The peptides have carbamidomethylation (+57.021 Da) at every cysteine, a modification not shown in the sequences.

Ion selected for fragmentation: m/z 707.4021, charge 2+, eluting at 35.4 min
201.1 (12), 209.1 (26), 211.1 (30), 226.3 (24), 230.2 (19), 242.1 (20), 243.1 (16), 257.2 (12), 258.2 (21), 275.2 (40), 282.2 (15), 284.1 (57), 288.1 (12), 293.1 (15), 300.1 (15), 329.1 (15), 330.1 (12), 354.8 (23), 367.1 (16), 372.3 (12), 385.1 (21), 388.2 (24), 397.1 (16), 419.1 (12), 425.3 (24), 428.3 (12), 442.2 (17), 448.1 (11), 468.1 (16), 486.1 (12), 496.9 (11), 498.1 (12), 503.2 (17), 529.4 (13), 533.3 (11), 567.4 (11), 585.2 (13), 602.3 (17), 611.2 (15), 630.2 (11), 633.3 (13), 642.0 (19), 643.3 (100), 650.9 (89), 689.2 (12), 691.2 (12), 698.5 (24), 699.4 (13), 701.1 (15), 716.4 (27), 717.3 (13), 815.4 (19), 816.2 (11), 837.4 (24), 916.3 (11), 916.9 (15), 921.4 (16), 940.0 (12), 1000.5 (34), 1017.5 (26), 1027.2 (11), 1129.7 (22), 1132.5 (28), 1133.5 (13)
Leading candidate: LPADTTVNVDIKK
Match confidence: 99%
Alternatives: none found
Mods: none
Formula: C62H108N16O21
Mass error: +1.5 ppm
Protein: Spore germination protein GerM (gerM, P39072)
Location: 129-141
Species: Bacillus subtilis
Observed mass: 1412.790 Da
Order not shown by the fragments: none
Ions assigned: 211.1 [b2], 257.2 [y2-H2O], 258.2 [y2-NH3], 275.2 [y2], 282.2 [b3], 388.2 [y3], 397.1 [b4], 498.1 [b5], 503.2 [y4], 602.3 [y5], 650.9 [y12^2], 716.4 [y6], 717.3 [y6 13C], 815.4 [y7], 816.2 [y7 13C], 916.3 [y8], 1000.5 [y9-NH3], 1017.5 [y9], 1132.5 [y10], 1133.5 [y10 13C]

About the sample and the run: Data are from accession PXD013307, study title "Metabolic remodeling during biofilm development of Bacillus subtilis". Species sampled: Bacillus subtilis subsp. subtilis NCIB 3610 = ATCC 6051 = DSM 10. Recorded for this sample: strain: NCIB 3610; material: pellicle biofilm cells; time: 32 h. Protease used: trypsin. The fragmentation method was HCD. The fragment scans are low resolution (about ±0.5 m/z).